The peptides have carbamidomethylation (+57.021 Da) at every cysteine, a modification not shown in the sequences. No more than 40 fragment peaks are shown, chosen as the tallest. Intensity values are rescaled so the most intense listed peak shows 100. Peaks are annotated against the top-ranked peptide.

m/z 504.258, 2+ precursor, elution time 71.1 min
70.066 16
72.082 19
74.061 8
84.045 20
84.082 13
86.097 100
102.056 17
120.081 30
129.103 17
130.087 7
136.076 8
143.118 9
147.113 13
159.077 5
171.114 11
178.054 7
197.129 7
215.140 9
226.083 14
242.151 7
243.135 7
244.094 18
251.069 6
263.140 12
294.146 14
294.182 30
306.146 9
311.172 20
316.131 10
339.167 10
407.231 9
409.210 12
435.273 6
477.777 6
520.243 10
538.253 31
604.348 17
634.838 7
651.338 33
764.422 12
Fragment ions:
ion	m/z
E-H2O immonium	84.045
K-NH3 immonium	84.082
L/I immonium	86.097
a(1)	102.056
F immonium	120.081
y(1)-H2O	129.103
y(1)-NH3	130.087
y(1)	147.113
internal LE-CO	215.140
b(2)-H2O	226.083
internal LE	243.135
b(2)	244.094
y(2)	294.182
b(3)-H2O	339.167
y(3)	409.210
y(4)-H2O	520.243
y(4)	538.253
y(5)	651.338
y(6)	764.422
Possible sequences:
1. ENILEDFK [99%]
Modifications: none
Formula: C45H70N10O16
Bond coverage: 6 of 7
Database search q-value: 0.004
Stretches of unproven order: E1-N2

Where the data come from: Peptides were generated by digestion with trypsin. Instrument: Q Exactive, HCD.